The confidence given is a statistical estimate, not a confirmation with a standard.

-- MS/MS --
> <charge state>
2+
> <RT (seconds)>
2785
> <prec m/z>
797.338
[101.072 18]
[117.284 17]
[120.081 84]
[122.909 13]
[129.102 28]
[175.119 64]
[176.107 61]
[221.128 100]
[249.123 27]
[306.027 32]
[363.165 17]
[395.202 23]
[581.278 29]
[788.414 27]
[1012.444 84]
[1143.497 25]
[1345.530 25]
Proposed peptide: FTSDMSNTEWGYR [99%]
Molecular formula: C69H96N18O24S
Explained intensity: 68%
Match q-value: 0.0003
Protein match: Zinc finger ZZ-type and EF-hand domain-containing protein 1 (ZZEF1, O43149)
Location: 2779-2791
Neutral mass: 1592.661 Da
Residues whose order the peaks leave open: F1-T2, S3-D4, S6-E9, G11-Y12
Labelled peaks:
  120.08 imm(F)
  175.12 y1
  221.13 a2
  249.12 b2
  395.20 y3
  581.28 y4
  1012.44 y8
  1143.50 y9
  1345.53 y11

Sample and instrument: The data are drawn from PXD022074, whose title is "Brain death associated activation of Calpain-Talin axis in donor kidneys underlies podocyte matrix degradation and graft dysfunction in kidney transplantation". Organism: Homo sapiens. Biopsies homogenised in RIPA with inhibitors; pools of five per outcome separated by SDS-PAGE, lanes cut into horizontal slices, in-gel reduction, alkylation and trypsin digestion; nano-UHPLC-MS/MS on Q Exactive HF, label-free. Sample conditions: run type: fraction series; material: kidney cortex biopsy, pooled; fraction: gel slice 03. Peptides were produced with trypsin as the protease. MS/MS acquired on Q Exactive HF.